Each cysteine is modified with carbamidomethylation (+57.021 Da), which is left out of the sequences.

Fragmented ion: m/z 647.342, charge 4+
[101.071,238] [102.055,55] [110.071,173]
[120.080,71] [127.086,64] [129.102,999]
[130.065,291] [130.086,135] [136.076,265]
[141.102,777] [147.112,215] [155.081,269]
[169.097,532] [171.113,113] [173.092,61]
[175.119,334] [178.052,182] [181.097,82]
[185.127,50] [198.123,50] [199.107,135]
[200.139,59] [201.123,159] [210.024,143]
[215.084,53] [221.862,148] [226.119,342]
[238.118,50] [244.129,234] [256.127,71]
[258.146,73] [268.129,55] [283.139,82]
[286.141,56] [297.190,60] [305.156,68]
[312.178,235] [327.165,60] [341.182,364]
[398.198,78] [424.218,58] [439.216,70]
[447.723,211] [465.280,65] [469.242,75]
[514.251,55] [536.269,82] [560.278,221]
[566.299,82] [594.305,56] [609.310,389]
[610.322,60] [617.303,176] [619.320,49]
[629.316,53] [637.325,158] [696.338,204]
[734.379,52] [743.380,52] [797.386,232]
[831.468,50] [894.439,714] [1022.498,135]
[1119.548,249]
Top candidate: APPGTAAAPAKPAPPATPGAPTSPAEHR
Chance of being right: 0.99
PTMs: none | Elemental formula: C114H180N34O35 | Protein: Distal membrane-arm assembly complex protein 1 (DMAC1, Q96GE9) | Precursor neutral mass: 2585.339 Da | Residues whose order the peaks leave open: A1-P2, P3-T5, A10-A13, P14-T17, G19-A20, P24-E26
Fragment assignments: 141.102: a(2); 894.439: y(8); 169.097: b(2); 609.310: y(5); 226.119: int(PGA); 175.119: y(1); 155.081: int(PG); 1119.548: y(11); 312.178: y(2); 244.129: int(TAA); 797.386: y(7); 560.278: y(11)^2+; 447.723: y(8)^2+; 696.338: y(6); 110.071: Imm-H; 637.325: b(8); 1022.498: y(10); 199.107: int(TP); 171.113: int(TP-CO); 566.299: b(7); 181.097: int(TP-H2O); 256.127: int(PGT); 439.216: y(8)-NH3^2+; 305.156: y(5)^2+; 465.280: int(PAKPA); 127.086: int(PG-CO); 173.092: int(TA); 327.165: int(PGTA); 297.190: int(PAK); 200.139: int(AK); 424.218: b(5); 286.141: int(PTS); 268.129: int(PTS-H2O); 102.055: Imm-E; 734.379: b(9); 743.380: y(15)^2+; 238.118: int(PGT-H2O); 619.320: b(8)-H2O

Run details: The sample originates from Homo sapiens. Sample details: material: colon tissue; method: LC-MS/MS, Q Exactive HF. Fragmentation technique: HCD.